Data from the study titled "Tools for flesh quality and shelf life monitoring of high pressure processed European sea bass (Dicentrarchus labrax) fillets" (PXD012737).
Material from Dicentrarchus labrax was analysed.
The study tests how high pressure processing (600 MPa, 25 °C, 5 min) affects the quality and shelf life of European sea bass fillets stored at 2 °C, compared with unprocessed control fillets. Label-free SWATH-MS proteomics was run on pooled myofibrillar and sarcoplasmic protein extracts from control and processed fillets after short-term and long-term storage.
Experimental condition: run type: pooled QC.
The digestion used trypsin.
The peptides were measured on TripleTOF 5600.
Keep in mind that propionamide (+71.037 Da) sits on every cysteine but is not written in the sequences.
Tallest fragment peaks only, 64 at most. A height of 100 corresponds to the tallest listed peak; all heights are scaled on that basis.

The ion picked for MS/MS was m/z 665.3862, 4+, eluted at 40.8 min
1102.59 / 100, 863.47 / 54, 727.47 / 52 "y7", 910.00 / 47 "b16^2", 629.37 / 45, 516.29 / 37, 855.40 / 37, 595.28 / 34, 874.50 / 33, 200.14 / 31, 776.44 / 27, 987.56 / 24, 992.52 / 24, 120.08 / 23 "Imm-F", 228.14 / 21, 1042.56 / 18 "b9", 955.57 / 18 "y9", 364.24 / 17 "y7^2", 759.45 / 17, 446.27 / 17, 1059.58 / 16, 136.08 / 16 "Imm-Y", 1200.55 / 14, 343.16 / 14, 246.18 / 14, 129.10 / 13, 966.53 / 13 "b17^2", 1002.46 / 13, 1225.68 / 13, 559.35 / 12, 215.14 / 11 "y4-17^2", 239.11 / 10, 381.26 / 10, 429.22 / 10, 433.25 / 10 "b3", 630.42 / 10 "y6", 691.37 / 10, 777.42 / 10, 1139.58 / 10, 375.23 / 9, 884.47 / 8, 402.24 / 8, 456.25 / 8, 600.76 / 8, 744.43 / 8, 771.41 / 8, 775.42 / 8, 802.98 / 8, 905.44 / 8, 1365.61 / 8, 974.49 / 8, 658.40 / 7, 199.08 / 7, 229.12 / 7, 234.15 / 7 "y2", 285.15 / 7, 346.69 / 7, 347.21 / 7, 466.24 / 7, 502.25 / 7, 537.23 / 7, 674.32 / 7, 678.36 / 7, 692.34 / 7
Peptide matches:
1. LYRQPPSTVKFTSVVDLPAIVLSK, very likely, 90%
Calculated mass: 2657.5156 Da
Error: +0.0 ppm
Matched intensity: 22%
Cleavages seen: 7 of 23
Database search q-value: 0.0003
Protein: Nebulin (NEB, A0A8C4F3W3)
Location: 3579-3602
Observed mass: 2657.516 Da